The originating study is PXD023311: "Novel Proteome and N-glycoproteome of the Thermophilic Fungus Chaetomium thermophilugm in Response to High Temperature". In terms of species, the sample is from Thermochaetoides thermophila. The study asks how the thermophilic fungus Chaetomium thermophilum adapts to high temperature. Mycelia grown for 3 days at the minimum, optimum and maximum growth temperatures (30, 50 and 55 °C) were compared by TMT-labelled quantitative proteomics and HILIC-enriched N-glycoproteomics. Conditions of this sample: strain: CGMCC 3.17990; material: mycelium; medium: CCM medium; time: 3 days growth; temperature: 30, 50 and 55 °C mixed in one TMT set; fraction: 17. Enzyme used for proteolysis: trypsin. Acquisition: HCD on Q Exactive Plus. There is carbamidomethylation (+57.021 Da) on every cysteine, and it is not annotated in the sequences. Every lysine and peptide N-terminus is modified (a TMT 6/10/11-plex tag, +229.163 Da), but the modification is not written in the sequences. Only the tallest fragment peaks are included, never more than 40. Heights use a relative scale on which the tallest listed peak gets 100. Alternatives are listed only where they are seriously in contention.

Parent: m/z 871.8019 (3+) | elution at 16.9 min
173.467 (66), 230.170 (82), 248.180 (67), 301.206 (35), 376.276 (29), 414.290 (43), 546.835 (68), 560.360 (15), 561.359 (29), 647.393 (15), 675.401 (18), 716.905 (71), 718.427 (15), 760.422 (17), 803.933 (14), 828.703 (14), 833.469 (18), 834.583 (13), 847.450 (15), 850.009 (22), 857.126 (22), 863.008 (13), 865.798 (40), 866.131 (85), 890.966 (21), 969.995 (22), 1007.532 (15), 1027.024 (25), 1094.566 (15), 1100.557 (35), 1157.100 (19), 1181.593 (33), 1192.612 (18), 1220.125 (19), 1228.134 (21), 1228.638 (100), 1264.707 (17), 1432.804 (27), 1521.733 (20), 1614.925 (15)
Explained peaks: y1 +K at 376.276, y3 +TK at 834.583, y5^2 +EE at 546.835, y7 +GD at 1264.707, y9 +PA at 1432.804, y9^2 at 716.905, y10^2 +S at 760.422, y11^2 +S at 803.933, y12^2 +S at 847.450, y13^2 +S at 890.966, y15^2 +GT at 969.995, y16^2 +N at 1027.024, y17^2 +F at 1100.557, y18^2 +I at 1157.100, b1 +A at 301.206, b2 +I at 414.290, b3 +F at 561.359, b4 +N at 675.401, b6 +GT at 833.469, b8 +SS at 1007.532, b9 +S at 1094.566, b10 +S at 1181.593, b14 at 1521.733, precursor-H2O^3 at 865.798, precursor-NH3^3 at 866.131, tag ion at 230.170
Proposed peptides:
1. AIFNGTSSSSPAGDEETKK, probability 0.99
Modified residues: only the fixed ones | Chemical formula: C104[13C]12H188N25[15N]3O39 | Calculated mass: 2612.3902 Da | Mass error: -2.4 ppm | Protein match: O-methyltransferase C-terminal domain-containing protein (CTHT_0014040, G0S1L6) | Order taken from the database: G5-T6, P11-A12, G13-D14, T17-K18